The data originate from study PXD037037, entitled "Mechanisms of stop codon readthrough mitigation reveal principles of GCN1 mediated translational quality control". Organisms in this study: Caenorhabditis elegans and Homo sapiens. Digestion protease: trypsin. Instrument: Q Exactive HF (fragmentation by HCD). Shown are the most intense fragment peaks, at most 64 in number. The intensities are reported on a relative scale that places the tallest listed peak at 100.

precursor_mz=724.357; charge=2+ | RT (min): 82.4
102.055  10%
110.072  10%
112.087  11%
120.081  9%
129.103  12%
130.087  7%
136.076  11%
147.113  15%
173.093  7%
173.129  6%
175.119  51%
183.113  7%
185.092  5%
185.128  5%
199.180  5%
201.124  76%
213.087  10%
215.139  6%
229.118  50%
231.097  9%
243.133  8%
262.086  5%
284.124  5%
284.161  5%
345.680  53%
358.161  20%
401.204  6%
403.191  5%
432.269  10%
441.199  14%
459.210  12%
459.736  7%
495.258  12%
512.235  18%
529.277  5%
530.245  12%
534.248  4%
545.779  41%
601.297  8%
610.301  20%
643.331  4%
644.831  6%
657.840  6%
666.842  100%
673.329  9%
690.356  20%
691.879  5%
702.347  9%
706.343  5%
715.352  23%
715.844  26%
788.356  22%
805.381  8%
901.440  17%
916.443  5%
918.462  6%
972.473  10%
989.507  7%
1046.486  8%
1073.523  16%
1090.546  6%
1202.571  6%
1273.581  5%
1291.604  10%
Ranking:
#1 DLETALDEETRR, secure, 99%
Modified residues: none
Elemental formula: C58H98N18O25
Monoisotopic mass: 1446.6951 Da
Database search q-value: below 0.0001
From protein: Paramyosin (unc-15, P10567)
Taxon: Caenorhabditis elegans
Order not shown by the fragments: T10-R11
Matched peaks:
175.119 y1 +R
432.269 y3 +TR
690.356 y5 +EE
805.381 y6 +D
403.191 y6 2+
918.462 y7 +L
459.736 y7 2+
989.507 y8 +A
495.258 y8 2+
1090.546 y9 +T
545.779 y9 2+
610.301 y10 2+ +E
666.842 y11 2+ +L
229.118 b2 +DL
358.161 b3 +E
459.210 b4 +T
530.245 b5 +A
643.331 b6 +L
1273.581 b11
673.329 y5-NH3
788.356 y6-NH3
901.440 y7-NH3
972.473 y8-NH3
1073.523 y9-NH3
1202.571 y10-NH3
601.297 y10-H2O 2+
657.840 y11-H2O 2+
441.199 b4-H2O
512.235 b5-H2O
201.124 a2
715.352 prec-H2O 2+
715.844 prec-NH3 2+
173.093 internal TA
185.128 internal AL
213.087 internal ET-H2O
215.139 internal LE-CO
231.097 internal ET
243.133 internal LE
401.204 internal TALD
102.055 imm E
112.087 imm R-NH3